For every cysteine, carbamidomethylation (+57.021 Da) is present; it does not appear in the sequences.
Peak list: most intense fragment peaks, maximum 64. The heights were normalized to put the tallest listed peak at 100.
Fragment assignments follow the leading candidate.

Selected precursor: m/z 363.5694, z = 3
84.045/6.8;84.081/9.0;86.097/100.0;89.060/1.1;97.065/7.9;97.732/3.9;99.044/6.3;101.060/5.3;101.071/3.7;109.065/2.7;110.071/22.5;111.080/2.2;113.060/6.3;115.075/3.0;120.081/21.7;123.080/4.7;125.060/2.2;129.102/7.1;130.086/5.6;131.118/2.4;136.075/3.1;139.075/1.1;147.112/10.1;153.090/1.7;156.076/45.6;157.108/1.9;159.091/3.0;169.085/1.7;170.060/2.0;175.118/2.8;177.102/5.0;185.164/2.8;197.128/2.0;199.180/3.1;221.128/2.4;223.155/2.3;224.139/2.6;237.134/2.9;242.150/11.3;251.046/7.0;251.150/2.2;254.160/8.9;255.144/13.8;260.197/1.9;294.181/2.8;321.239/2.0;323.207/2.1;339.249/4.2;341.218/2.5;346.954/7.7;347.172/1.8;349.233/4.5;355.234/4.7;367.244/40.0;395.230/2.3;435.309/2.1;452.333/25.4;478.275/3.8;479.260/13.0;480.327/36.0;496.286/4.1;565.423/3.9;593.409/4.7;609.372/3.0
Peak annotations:
* 156.076 = y1
* 255.144 = y2
* 496.286 = y4
* 609.372 = y5
* 254.160 = b2
* 367.244 = b3
* 480.327 = b4
* 593.409 = b5
* 478.275 = y4-H2O
* 479.260 = y4-NH3
* 237.134 = b2-NH3
* 349.233 = b3-H2O
* 175.118 = b3-H2O 2+
* 339.249 = a3
* 452.333 = a4
* 242.150 = int(LQ)
* 341.218 = int(QLV)
* 355.234 = int(ILQ)
* 84.045 = Q-NH3 immonium
* 86.097 = L/I immonium
* 101.071 = Q immonium
* 110.071 = H immonium
Potential peptides:
#1 RPLILQLVH: 0.99
Theoretical neutral mass: 1087.6866 Da | Mass error: -0.2 ppm | Backbone bonds with an ion: 6 of 8 | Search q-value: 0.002 | Protein match: Dynamin-1-like protein (Dnm1l, Q8K1M6) | Location: 61-69 | Neutral mass: 1087.686 Da

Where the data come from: Sampled organism(s): Mus musculus. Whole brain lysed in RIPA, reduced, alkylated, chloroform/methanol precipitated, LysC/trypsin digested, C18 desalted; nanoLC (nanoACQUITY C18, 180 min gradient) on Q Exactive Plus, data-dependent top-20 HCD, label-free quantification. Recorded for this sample: material: whole brain; genotype: wild type (Grb2 fl/fl control). The protease used was trypsin. Acquisition details: instrument Q Exactive Plus, fragmentation HCD.